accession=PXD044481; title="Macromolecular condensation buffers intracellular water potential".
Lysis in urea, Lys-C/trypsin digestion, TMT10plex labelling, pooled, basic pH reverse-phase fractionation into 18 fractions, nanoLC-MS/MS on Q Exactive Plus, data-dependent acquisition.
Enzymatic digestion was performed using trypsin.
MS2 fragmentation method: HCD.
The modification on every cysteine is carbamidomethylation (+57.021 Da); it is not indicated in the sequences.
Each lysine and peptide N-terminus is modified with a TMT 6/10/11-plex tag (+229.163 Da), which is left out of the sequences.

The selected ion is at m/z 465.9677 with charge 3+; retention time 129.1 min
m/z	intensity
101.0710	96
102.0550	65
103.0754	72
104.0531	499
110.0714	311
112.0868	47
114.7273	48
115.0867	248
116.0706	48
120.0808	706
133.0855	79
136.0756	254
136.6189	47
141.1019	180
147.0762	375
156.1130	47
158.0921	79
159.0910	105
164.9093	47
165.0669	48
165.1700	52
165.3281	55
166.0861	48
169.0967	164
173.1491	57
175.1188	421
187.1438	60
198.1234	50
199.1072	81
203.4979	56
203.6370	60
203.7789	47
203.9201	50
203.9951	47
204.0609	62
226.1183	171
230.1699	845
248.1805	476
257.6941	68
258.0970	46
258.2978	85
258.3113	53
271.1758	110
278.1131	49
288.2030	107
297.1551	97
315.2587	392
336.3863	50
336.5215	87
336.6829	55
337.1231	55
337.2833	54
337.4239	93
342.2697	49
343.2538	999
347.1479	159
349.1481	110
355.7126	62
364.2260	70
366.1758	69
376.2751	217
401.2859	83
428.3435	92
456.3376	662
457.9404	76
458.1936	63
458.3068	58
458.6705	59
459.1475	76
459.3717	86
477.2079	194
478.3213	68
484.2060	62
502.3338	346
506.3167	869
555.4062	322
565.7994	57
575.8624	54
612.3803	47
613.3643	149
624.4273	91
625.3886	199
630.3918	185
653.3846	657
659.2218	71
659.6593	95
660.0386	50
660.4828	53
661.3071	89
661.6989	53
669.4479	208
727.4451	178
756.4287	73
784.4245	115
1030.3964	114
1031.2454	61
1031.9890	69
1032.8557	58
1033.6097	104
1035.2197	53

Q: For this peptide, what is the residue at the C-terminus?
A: Arginine, i.e. R.

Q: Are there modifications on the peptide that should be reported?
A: None.

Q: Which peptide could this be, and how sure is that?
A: IIVNPQTILR (0.99)

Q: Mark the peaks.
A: {"101.07": "Q immonium", "112.09": "R-NH3 immonium", "158.09": "y1-NH3", "175.12": "y1", "230.17": "cleaved tag", "271.18": "y2-NH3", "288.20": "y2", "315.26": "a1", "343.25": "b1", "355.71": "y6-NH3++", "364.23": "y6++", "401.29": "y3", "428.34": "a2", "456.34": "b2", "502.33": "y4", "555.41": "b3", "612.38": "y5-H2O", "613.36": "y5-NH3", "630.39": "y5", "669.45": "b4", "727.45": "y6"}

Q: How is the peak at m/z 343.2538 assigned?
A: m/z 343.2538 corresponds to b1, i.e. the first residue (I), charge 1+.

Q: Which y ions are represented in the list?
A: y1, y2, y3, y4, y5 and y6.

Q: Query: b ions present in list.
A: b1, b2, b3 and b4.

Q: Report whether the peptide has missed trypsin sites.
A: Zero missed sites.